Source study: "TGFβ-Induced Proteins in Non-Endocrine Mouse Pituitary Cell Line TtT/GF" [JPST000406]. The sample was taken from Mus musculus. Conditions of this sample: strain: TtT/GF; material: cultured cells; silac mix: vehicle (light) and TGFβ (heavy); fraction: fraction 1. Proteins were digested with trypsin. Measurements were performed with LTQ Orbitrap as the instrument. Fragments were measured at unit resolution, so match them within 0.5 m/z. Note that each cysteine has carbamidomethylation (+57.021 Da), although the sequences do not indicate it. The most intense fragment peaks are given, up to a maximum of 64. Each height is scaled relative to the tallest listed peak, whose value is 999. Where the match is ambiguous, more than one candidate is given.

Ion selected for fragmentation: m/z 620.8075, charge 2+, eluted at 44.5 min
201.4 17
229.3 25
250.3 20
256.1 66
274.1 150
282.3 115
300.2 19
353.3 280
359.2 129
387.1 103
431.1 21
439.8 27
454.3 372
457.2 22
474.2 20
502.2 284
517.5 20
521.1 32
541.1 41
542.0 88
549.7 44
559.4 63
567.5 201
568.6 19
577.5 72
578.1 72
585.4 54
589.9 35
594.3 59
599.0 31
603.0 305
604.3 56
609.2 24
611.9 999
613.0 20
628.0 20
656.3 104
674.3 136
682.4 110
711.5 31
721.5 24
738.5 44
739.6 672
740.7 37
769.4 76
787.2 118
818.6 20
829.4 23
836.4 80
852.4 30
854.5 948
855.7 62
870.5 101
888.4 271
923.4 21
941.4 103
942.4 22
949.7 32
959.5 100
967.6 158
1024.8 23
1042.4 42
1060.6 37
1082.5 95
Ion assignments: y2 282.3; y3 353.3; y4 454.3; y5 567.5; y6 682.4; y7 739.6; y8 854.5; y9 967.6; y10 1082.5; y10²⁺ 542.0; y11²⁺ 585.4; b3 274.1; b5 502.2; b6 559.4; b7 674.3; b8 787.2; b9 888.4; b10 959.5; b11 1060.6; y7-H2O 721.5; y8-H2O 836.4; b3-H2O 256.1; b7-H2O 656.3; b8-H2O 769.4; b9-H2O 870.5; b10-H2O 941.4; a4 359.2; a5 474.2; prec-H2O²⁺ 611.9; y5 iso1 568.6; y7 iso1 740.7; b10-H2O iso1 942.4
Possible sequences:
1. ASDLDGDLTATR(+6.02)	0.99
Monoisotopic mass: 1239.6038 Da
Share of listed intensity explained: 81%
Bond coverage: 11 of 11
From protein: Reticulocalbin-1 (Rcn1, Q05186)
Location: 171-182
Neutral mass: 1239.600 Da